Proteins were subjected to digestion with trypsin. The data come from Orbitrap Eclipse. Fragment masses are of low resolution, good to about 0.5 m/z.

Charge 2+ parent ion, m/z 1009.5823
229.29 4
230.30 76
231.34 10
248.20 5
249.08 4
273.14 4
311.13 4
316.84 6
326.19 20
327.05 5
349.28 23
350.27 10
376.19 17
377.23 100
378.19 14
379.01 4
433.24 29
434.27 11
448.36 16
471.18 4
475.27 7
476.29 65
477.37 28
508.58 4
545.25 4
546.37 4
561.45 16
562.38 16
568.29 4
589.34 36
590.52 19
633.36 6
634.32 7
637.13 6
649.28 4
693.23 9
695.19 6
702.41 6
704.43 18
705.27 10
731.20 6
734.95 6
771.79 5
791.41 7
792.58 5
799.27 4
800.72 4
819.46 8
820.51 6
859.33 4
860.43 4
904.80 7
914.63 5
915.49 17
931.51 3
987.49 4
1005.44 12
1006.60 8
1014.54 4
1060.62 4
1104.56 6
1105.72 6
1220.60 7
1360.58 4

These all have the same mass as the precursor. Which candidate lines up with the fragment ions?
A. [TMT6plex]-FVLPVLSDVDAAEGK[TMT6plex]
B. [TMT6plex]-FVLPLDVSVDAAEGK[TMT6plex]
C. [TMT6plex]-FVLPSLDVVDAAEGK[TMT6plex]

Candidate B: [TMT6plex]-FVLPLDVSVDAAEGK[TMT6plex].

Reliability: confident
Labelled peaks: 377.23 (b(1)), 476.29 (b(2)), 589.34 (b(3)), 433.24 (y(2)), 477.37 (b(2) 13C), 349.28 (a(1)), 590.52 (b(3) 13C), 704.43 (y(5)), 376.19 (y(1)), 561.45 (a(3)), 448.36 (a(2)), 378.19 (b(1) 13C), 1005.44 (y(8)), 434.27 (y(2) 13C), 705.27 (y(5) 13C), 1006.60 (y(8) 13C), 819.46 (y(6)), 633.36 (y(4)), 1104.56 (y(9)), 914.63 (b(6)), 545.25 (y(3)-17), 987.49 (y(8)-18)